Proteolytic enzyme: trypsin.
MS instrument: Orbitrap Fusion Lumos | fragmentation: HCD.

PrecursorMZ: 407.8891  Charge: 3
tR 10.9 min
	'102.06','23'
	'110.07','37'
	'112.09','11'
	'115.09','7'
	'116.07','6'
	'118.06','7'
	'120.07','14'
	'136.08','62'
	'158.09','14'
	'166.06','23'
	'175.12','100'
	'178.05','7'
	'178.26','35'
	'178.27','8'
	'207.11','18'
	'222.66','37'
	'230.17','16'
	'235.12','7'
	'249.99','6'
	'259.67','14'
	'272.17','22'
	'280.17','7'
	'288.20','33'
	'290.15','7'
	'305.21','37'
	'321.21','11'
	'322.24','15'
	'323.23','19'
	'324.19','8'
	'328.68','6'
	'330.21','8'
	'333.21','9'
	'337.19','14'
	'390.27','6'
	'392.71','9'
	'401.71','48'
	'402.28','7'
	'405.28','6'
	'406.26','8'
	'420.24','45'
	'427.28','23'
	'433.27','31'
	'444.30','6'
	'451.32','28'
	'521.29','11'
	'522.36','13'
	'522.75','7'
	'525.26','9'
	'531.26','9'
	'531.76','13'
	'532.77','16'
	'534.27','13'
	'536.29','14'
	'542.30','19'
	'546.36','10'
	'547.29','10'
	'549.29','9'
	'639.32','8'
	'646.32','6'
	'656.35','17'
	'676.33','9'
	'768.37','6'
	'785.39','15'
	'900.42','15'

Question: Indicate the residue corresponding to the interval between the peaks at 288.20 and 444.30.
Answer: A difference of 156.10 is observed; it matches arginine (R), residue mass 156.10.

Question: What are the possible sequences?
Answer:
- (tmtpro)-DENDRLR [confident, 99%]

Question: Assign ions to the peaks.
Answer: {"102.06": "E immonium", "112.09": "R-NH3 immonium", "158.09": "y(1)-NH3", "175.12": "y(1)", "222.66": "y(3) 2+", "280.17": "y(4) 2+", "288.20": "y(2)", "305.21": "whole tag", "328.68": "y(5)-NH3 2+", "337.19": "y(5) 2+", "392.71": "y(6)-H2O 2+", "401.71": "y(6) 2+", "420.24": "b(1)", "427.28": "y(3)-NH3", "444.30": "y(3)", "521.29": "a(2)", "542.30": "y(4)-NH3", "549.29": "b(2)", "656.35": "y(5)-NH3", "785.39": "y(6)-NH3"}

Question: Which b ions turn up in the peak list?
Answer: b1 and b2.

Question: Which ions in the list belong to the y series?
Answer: y1, y2, y3, y4, y5 and y6.

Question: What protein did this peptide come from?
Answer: Homer protein homolog 2 (Homer2, Q9QWW1), residues 220 to 226.

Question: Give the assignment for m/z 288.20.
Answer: Peak m/z 288.20 -> y(2): the last 2 residues (LR), charge 1+.